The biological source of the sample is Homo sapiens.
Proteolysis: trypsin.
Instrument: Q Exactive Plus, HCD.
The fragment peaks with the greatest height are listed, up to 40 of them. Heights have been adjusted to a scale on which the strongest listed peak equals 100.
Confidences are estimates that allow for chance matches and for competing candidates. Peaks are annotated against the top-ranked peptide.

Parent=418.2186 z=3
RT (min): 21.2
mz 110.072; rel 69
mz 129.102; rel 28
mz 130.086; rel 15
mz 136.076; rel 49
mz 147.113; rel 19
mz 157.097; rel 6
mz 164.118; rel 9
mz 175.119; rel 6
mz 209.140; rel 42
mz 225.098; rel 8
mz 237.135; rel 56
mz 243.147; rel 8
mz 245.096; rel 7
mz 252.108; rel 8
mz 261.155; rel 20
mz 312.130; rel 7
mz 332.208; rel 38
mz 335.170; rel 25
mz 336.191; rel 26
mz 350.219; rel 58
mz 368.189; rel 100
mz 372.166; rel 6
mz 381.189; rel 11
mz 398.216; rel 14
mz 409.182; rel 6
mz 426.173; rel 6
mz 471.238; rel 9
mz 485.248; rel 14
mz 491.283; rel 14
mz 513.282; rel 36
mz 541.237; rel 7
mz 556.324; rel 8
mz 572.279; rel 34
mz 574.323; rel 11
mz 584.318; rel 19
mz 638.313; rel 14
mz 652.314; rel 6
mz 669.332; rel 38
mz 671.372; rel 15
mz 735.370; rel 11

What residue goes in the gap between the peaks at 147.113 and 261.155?
The step is 114.042; asparagine (N) has residue mass 114.043 and matches it.

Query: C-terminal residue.
Lysine, i.e. K.

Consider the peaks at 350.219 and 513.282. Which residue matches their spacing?
They sit 163.063 apart, and that matches tyrosine (Y) (residue mass 163.063).

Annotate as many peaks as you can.
y1 (147.113), y2 (261.155), y3 (398.216), y4 (485.248), y5 (572.279), y6 (669.332), y6++ (335.170), b2 (237.135), b3 (350.219), b4 (513.282), b5 (584.318), y1-H2O (129.102), y1-NH3 (130.086), y2-H2O (243.147), y3-NH3 (381.189), b3-H2O (332.208), a2 (209.140), a5 (556.324), internal SH (225.098), internal HN (252.108), internal SSH (312.130), internal PSSH (409.182), internal SSHN (426.173), imm(H) (110.072), imm(Y) (136.076)

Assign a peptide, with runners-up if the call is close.
HVIYAPSSHNK
Probability: 0.99

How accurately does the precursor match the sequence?
The mass error is -1.6 ppm, as the calculated m/z is 418.2193.

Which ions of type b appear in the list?
b2, b3, b4 and b5.

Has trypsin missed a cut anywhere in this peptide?
Zero.